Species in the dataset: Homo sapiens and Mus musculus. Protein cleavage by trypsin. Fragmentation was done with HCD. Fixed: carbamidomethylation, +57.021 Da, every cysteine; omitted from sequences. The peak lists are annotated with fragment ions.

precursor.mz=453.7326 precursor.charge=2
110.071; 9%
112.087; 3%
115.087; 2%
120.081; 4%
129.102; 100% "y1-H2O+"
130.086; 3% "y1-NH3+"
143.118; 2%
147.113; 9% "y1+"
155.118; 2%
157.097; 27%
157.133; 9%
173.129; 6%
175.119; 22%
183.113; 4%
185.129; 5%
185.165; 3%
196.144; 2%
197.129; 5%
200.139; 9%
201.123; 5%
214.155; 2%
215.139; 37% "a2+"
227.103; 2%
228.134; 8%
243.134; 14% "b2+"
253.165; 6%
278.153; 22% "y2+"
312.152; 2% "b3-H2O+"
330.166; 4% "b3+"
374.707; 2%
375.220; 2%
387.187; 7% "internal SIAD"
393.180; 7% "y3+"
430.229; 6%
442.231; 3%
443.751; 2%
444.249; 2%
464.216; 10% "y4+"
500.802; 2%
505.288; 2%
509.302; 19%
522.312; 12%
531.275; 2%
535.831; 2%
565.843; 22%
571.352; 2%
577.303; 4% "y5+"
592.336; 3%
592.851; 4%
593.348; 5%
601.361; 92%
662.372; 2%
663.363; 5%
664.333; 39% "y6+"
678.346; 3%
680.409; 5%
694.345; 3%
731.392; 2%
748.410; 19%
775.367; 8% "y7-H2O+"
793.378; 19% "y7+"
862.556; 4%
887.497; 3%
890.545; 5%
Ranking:
- LESIADMK (0.99)
Mods: none
Molecular formula: C38H67N9O14S
Calculated mass: 905.4528 Da
Error: -2.4 ppm
Explained intensity: 43%
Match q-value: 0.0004
Precursor neutral mass: 905.451 Da